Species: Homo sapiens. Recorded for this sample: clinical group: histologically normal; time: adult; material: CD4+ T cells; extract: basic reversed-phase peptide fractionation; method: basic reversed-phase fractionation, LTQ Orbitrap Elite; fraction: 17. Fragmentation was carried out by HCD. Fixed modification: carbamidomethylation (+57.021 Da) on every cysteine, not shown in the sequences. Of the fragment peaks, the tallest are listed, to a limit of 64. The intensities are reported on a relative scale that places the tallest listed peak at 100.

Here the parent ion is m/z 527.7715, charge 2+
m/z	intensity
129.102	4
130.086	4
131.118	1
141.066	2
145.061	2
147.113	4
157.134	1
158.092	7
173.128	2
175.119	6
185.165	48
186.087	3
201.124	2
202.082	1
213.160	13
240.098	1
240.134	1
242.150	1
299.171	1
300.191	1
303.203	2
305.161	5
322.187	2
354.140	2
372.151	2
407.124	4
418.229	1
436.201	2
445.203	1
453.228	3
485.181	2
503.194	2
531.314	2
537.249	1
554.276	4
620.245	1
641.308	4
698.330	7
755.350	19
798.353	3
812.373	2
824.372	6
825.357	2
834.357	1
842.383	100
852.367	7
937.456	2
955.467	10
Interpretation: VLSGGSTMFR (confidence 99%)
Modified residues: none
Elemental formula: C45H75N13O14S
Observed mass: 1053.528 Da
Annotated peaks:
y1 175.119
y2 322.187
y3 453.228
y4 554.276
y5 641.308
y6 698.330
y7 755.350
y8 842.383
y9 955.467
b2 213.160
b3 300.191
y1-17 158.092
y2-17 305.161
y3-17 436.201
y4-17 537.249
y8-18 824.372
y8-17 825.357
y9-18 937.456
a2 185.165
int. SG 145.061
int. LS-28 173.128
int. LS 201.124
int. SGG 202.082